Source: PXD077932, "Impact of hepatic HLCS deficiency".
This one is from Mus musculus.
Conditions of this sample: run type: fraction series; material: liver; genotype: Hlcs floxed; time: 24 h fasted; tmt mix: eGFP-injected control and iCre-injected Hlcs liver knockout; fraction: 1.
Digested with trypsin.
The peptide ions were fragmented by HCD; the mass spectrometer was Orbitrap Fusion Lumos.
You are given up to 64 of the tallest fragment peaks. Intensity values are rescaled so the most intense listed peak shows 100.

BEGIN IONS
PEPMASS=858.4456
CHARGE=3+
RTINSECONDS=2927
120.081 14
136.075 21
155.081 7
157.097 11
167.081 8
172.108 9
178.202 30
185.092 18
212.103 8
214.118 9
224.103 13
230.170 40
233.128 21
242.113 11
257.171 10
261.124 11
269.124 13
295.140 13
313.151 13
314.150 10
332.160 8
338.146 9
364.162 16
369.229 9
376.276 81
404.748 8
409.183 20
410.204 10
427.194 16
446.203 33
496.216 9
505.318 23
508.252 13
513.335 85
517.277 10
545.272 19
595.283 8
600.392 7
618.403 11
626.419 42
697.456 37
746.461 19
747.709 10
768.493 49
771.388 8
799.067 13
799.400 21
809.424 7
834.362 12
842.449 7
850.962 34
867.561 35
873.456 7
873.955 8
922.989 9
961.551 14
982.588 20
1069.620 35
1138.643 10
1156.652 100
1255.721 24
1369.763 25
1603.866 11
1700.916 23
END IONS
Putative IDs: {"GGPGSAVSPYPSFNVSSDVAALHK[+229.1629]": "99%"}
Precursor error: +1.0 ppm | Intensity explained: 78% | Source protein: Annexin A1 (Anxa1, P10107) | Taxon: Mus musculus | Neutral mass: 2572.315 Da
Ions assigned: 376.276 y1 | 513.335 y2 | 257.171 y2^2 | 626.419 y3 | 697.456 y4 | 768.493 y5 | 867.561 y6 | 982.588 y7 | 1069.620 y8 | 1156.652 y9 | 1255.721 y10 | 1369.763 y11 | 1603.866 y13 | 1700.916 y14 | 850.962 y14^2 | 212.103 b3 | 269.124 b4 | 427.194 b6 | 1138.643 y9-H2O | 842.449 y14-NH3^2 | 338.146 b5-H2O | 409.183 b6-H2O | 508.252 b7-H2O | 595.283 b8-H2O | 155.081 int GP | 157.097 int SP-CO | 167.081 int SP-H2O | 185.092 int SP | 214.118 int NV | 224.103 int PGS-H2O | 233.128 int PY-CO | 242.113 int PGS | 261.124 int PY | 313.151 int PGSA | 314.150 int PSF-H2O | 332.160 int PSF | 446.203 int PSFN | 545.272 int PSFNV | 120.081 immonium F | 136.075 immonium Y | 230.170 whole tag